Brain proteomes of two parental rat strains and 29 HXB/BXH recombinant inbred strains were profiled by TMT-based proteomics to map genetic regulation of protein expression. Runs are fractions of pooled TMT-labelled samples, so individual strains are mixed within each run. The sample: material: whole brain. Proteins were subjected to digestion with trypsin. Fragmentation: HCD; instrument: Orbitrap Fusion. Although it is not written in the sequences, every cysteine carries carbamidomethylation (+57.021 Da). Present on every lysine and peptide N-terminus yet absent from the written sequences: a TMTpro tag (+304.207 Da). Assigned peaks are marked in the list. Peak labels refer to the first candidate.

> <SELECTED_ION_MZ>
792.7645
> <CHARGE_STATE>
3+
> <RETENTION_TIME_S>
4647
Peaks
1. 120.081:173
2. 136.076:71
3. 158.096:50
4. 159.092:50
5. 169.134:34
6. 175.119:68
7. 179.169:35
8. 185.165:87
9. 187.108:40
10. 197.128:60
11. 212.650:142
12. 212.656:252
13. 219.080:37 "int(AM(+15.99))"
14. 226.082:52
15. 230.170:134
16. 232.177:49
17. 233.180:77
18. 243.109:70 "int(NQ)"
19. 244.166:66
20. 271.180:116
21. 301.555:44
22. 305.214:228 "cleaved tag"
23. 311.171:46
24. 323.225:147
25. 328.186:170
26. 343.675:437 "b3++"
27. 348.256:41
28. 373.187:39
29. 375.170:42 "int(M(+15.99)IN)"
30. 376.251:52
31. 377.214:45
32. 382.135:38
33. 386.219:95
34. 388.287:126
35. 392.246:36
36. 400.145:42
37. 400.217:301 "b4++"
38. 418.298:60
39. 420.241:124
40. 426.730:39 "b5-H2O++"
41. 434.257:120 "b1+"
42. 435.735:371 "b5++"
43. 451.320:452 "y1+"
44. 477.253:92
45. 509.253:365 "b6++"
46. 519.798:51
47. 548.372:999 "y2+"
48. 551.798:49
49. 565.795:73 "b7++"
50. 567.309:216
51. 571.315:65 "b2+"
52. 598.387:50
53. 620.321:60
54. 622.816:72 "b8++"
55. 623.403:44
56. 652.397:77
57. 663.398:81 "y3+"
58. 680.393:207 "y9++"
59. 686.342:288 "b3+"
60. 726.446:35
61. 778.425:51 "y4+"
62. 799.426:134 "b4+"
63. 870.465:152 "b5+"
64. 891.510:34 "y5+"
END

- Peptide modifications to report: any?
  Yes, the following: oxidation on M6.

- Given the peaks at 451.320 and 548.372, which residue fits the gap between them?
  The observed gap, 97.052, agrees with the residue mass of proline (P), 97.053.

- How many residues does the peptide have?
  15 residues.

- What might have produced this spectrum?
  EHDLAM(+15.99)INQLLDDPK [0.99]

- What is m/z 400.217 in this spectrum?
  m/z 400.217 is b4++: the first 4 residues (EHDL), charge 2+.

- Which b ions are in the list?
  b1, b2, b3, b4, b5, b6, b7 and b8.

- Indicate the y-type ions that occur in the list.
  y1, y2, y3, y4, y5 and y9.

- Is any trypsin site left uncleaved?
  Zero missed sites.